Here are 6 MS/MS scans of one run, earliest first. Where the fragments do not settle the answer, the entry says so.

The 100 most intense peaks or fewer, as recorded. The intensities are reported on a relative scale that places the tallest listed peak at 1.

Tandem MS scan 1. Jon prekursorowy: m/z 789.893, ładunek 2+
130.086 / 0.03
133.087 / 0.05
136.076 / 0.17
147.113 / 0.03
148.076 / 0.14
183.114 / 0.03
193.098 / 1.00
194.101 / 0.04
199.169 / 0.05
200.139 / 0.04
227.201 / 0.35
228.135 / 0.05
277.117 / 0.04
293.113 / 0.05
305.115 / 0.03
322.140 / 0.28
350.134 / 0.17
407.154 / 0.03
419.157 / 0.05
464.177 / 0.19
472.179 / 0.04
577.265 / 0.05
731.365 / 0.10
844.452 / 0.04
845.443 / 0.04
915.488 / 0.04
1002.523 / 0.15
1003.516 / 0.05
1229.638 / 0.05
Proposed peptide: (cam)-YENLSAINNQDIK
Certainty: 55%
Alternatives: YE(cam)NLSAINNQDIK (prob. 20%); none of these (prob. 25%)
The site of the modification is ambiguous.
Labelled peaks (best match):
147.11 → y(1)
731.37 → y(6)
844.45 → y(7)
915.49 → y(8)
1002.52 → y(9)
1229.64 → y(11)
350.13 → b(2)
464.18 → b(3)
577.27 → b(4)
130.09 → y(1)-NH3
193.10 → a(1)
322.14 → a(2)
200.14 → int NL-CO
228.14 → int NL
472.18 → int NNQD
136.08 → immonium Y
194.10 → a(1) isotope

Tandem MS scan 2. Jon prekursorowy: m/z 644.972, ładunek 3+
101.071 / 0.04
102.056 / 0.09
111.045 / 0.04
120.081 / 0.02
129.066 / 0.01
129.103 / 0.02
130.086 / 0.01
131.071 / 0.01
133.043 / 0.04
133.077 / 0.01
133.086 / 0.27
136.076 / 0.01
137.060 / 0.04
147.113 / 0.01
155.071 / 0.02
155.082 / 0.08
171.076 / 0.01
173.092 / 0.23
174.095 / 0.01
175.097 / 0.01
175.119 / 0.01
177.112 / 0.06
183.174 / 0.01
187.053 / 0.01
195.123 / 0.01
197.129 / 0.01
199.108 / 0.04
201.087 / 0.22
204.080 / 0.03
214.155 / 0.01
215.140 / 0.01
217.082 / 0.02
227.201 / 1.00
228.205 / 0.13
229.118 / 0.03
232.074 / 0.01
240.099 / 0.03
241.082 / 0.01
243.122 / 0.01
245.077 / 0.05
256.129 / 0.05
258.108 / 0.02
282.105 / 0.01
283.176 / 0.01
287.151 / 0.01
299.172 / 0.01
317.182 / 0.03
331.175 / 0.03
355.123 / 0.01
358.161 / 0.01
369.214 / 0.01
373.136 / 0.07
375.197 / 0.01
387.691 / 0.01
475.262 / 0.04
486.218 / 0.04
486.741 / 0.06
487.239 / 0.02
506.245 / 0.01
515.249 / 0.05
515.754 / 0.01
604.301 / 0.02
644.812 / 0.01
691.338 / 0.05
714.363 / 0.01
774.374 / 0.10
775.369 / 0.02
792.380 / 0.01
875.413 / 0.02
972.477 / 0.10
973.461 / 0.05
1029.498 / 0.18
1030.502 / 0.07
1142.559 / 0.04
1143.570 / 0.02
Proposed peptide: (cam)-AELDEQLGPMTSETQAR
Certainty: 35%
Alternatives: none of these (prob. 65%)
Labelled peaks:
175.12 → y(1)
475.26 → y(4)
604.30 → y(5)
691.34 → y(6)
792.38 → y(7)
129.07 → b(1)
258.11 → b(2)
486.22 → b(4)
774.37 → y(7)-H2O
387.69 → y(7)-H2O++
240.10 → b(2)-H2O
101.07 → a(1)
102.06 → immonium E

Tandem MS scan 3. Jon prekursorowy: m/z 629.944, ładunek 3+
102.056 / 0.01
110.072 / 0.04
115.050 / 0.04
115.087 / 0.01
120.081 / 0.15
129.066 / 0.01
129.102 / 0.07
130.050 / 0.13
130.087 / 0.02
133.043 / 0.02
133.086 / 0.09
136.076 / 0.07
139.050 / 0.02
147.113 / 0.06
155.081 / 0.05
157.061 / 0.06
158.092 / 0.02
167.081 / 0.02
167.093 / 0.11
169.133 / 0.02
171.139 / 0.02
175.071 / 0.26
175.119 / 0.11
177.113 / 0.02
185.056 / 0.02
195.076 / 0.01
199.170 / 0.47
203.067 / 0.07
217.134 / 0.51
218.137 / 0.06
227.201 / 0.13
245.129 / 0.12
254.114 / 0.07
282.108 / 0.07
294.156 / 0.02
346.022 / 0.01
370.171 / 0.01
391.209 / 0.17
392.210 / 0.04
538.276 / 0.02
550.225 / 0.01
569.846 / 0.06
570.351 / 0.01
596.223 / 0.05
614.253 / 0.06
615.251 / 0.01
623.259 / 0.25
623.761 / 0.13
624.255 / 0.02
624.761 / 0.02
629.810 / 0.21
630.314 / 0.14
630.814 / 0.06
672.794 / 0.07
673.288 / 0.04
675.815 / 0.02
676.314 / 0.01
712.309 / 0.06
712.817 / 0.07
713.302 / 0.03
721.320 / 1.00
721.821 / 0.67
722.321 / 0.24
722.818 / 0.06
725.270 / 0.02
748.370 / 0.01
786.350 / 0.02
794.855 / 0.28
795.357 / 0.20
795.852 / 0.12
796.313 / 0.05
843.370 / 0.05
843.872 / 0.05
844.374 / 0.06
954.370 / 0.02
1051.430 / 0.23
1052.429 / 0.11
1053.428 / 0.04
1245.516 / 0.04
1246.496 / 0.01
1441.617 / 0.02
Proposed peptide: DSPFPVH(cam)PGTAEC(cam)C(cam)TR
Certainty: 90%
Labelled peaks:
175.12 → y(1)
596.22 → y(4)
725.27 → y(5)
796.31 → y(6)
954.37 → y(8)
1051.43 → y(9)
1245.52 → y(10)
623.26 → y(10)++
672.79 → y(11)++
1441.62 → y(12)
721.32 → y(12)++
794.86 → y(13)++
843.37 → y(14)++
203.07 → b(2)
158.09 → y(1)-NH3
614.25 → y(10)-H2O++
712.31 → y(12)-H2O++
786.35 → y(13)-NH3++
185.06 → b(2)-H2O
282.11 → b(3)-H2O
175.07 → a(2)
155.08 → int PG
217.13 → int PF-CO
245.13 → int PF
294.16 → int VH(cam)
391.21 → int PVH(cam)
538.28 → int FPVH(cam)
102.06 → immonium E
110.07 → immonium H
120.08 → immonium F
133.04 → immonium C(cam)
218.14 → int PF-CO isotope
392.21 → int PVH(cam) isotope
623.76 → y(10)++ isotope
712.82 → y(12)-H2O++ isotope
721.82 → y(12)++ isotope
722.32 → y(12)++ 2nd isotope
722.82 → y(12)++ 3rd isotope
795.36 → y(13)++ isotope
795.85 → y(13)++ 2nd isotope
843.87 → y(14)++ isotope
844.37 → y(14)++ 2nd isotope
1052.43 → y(9) isotope
1053.43 → y(9) 2nd isotope

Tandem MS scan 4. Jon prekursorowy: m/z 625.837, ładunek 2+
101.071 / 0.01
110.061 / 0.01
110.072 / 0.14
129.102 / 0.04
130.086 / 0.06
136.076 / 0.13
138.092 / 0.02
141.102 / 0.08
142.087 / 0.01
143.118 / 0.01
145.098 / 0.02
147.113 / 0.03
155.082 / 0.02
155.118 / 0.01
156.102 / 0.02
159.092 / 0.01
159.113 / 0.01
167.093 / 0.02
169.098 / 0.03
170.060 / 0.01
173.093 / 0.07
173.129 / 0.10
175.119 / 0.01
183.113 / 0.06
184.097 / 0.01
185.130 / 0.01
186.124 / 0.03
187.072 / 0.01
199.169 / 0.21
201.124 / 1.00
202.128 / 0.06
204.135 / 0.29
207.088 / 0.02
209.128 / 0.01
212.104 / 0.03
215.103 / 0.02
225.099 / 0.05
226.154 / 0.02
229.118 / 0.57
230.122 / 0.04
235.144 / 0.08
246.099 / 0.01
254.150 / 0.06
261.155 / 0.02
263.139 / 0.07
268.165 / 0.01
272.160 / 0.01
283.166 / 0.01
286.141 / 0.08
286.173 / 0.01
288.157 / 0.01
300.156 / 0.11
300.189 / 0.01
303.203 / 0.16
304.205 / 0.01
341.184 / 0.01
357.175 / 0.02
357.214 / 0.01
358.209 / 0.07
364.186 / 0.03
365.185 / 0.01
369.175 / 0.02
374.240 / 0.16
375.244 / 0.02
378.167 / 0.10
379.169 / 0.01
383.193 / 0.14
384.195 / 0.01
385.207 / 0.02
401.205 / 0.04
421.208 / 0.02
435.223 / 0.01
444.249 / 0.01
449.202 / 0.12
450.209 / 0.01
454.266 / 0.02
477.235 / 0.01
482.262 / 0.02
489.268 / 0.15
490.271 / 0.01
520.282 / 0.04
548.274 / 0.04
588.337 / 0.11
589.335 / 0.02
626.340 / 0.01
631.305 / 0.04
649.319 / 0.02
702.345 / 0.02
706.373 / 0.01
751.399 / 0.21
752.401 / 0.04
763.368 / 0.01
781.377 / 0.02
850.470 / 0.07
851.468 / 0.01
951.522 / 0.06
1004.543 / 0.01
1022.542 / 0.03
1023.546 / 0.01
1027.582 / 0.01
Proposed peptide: no reliable match

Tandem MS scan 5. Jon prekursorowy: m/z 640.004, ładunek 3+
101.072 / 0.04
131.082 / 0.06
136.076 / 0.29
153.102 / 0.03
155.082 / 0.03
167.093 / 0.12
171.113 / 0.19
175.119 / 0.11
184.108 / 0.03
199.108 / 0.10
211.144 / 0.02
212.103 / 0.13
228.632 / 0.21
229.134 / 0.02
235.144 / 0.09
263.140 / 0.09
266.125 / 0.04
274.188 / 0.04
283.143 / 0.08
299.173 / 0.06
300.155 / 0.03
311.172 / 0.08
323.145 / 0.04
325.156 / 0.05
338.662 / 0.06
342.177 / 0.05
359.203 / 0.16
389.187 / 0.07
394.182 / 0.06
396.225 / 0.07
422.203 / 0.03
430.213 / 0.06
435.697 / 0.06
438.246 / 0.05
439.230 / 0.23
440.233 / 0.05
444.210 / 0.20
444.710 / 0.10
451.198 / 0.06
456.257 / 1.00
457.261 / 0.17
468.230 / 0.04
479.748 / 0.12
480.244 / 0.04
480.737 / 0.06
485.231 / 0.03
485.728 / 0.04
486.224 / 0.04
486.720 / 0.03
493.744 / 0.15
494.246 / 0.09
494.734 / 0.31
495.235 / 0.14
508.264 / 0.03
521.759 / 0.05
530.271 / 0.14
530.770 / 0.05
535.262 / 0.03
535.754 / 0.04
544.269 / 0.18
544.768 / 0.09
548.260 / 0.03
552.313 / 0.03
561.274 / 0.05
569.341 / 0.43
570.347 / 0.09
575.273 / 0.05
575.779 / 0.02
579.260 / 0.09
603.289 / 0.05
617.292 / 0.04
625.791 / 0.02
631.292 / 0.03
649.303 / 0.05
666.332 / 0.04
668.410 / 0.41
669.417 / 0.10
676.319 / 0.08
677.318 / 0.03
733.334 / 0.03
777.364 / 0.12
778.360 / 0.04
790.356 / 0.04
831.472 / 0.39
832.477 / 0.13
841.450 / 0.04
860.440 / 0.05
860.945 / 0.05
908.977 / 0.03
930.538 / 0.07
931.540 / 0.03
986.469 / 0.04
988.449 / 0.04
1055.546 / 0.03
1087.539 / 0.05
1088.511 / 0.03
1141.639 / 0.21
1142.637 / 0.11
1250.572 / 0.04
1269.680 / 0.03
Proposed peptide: TPGQAH(cam)QPNVYVLPPSR
Certainty: 70%
Alternatives: none of these (prob. 30%)
Labelled peaks:
175.12 → y(1)
359.20 → y(3)
456.26 → y(4)
228.63 → y(4)++
569.34 → y(5)
668.41 → y(6)
831.47 → y(7)
930.54 → y(8)
1141.64 → y(10)
1269.68 → y(11)
860.44 → y(15)++
908.98 → y(16)++
199.11 → b(2)
649.30 → b(6)
325.16 → b(6)++
777.36 → b(7)
389.19 → b(7)++
988.45 → b(9)
494.73 → b(9)++
1087.54 → b(10)
544.27 → b(10)++
625.79 → b(11)++
342.18 → y(3)-NH3
438.25 → y(4)-H2O
439.23 → y(4)-NH3
552.31 → y(5)-NH3
631.29 → b(6)-H2O
485.73 → b(9)-H2O++
486.22 → b(9)-NH3++
535.26 → b(10)-H2O++
535.75 → b(10)-NH3++
617.29 → b(11)-NH3++
666.33 → b(12)-H2O++
171.11 → a(2)
155.08 → int PG
184.11 → int PN-CO
211.14 → int LP
212.10 → int PN
235.14 → int VY-CO
263.14 → int VY
266.13 → int AH(cam)
283.14 → int PGQ
311.17 → int PNV
323.15 → int H(cam)Q
394.18 → int QAH(cam)
548.26 → int PGQAH(cam)
676.32 → int PGQAH(cam)Q
101.07 → immonium Q
136.08 → immonium Y
229.13 → y(4)++ isotope
440.23 → y(4)-NH3 isotope
457.26 → y(4) isotope
495.24 → b(9)++ isotope
544.77 → b(10)++ isotope
570.35 → y(5) isotope
669.42 → y(6) isotope
677.32 → int PGQAH(cam)Q isotope
832.48 → y(7) isotope
860.95 → y(15)++ isotope
931.54 → y(8) isotope
1142.64 → y(10) isotope

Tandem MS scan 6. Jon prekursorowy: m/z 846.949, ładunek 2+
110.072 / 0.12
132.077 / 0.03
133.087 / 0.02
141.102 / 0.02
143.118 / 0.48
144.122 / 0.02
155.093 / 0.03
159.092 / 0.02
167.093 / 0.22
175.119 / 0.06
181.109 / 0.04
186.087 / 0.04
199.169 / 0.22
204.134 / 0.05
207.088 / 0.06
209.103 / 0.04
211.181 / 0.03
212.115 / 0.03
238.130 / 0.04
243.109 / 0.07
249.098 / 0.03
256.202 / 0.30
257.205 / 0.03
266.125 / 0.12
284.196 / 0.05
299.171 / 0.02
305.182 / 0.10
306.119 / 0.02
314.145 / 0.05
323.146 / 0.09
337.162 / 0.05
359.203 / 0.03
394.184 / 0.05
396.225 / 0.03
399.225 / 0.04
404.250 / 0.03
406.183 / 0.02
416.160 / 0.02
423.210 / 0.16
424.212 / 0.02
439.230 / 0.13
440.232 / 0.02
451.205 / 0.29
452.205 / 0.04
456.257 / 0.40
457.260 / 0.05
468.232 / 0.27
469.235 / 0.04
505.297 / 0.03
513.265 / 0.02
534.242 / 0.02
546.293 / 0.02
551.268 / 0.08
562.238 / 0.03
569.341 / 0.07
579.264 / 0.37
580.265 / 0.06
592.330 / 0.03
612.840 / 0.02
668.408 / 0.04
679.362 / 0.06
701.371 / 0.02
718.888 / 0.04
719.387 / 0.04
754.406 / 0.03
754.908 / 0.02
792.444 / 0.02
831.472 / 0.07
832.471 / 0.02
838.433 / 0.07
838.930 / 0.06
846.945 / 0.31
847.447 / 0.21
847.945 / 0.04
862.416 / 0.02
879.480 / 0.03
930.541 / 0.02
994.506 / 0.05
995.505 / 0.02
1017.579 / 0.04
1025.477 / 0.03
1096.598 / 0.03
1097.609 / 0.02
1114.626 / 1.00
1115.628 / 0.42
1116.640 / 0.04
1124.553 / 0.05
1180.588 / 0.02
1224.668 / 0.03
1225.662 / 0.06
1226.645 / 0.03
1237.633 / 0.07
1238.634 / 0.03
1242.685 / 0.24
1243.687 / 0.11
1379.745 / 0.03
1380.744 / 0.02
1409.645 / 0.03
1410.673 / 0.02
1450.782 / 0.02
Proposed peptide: (cam)-GQAHQPSVYVLPPSR
Certainty: 45%
Alternatives: GQAH(cam)QPSVYVLPPSR (prob. 20%); none of these (prob. 35%)
The site of the modification is ambiguous.
Labelled peaks (best match):
175.12 → y(1)
359.20 → y(3)
456.26 → y(4)
569.34 → y(5)
668.41 → y(6)
831.47 → y(7)
930.54 → y(8)
1017.58 → y(9)
1114.63 → y(10)
1242.69 → y(11)
1379.75 → y(12)
1450.78 → y(13)
243.11 → b(2)
314.15 → b(3)
451.21 → b(4)
579.26 → b(5)
862.42 → b(8)
1025.48 → b(9)
1124.55 → b(10)
1237.63 → b(11)
439.23 → y(4)-NH3
1224.67 → y(11)-H2O
1225.66 → y(11)-NH3
612.84 → y(11)-H2O++
562.24 → b(5)-NH3
423.21 → a(4)
551.27 → a(5)
838.43 → p-NH3++
846.95 → p++
181.11 → int AH-CO
209.10 → int AH
238.13 → int HQ-CO
266.13 → int HQ
337.16 → int QAH
546.29 → int PSVYV
110.07 → immonium H
424.21 → a(4) isotope
440.23 → y(4)-NH3 isotope
452.21 → b(4) isotope
457.26 → y(4) isotope
580.27 → b(5) isotope
832.47 → y(7) isotope
838.93 → p-NH3++ isotope
847.45 → p++ isotope
847.95 → p++ 2nd isotope
1115.63 → y(10) isotope
1116.64 → y(10) 2nd isotope
1238.63 → b(11) isotope
1243.69 → y(11) isotope
1380.74 → y(12) isotope

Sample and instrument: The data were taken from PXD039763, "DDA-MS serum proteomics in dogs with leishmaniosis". Sample from Canis lupus familiaris. Serum from healthy and Leishmania-infected dogs was pooled and processed by enrichment and fractionation to build a DDA spectral library for later SWATH-MS. Experimental condition: material: serum; extract: SCX elution 100 mM NH4HCO3. Enzymatic digestion was performed using trypsin. Data were collected on Q Exactive.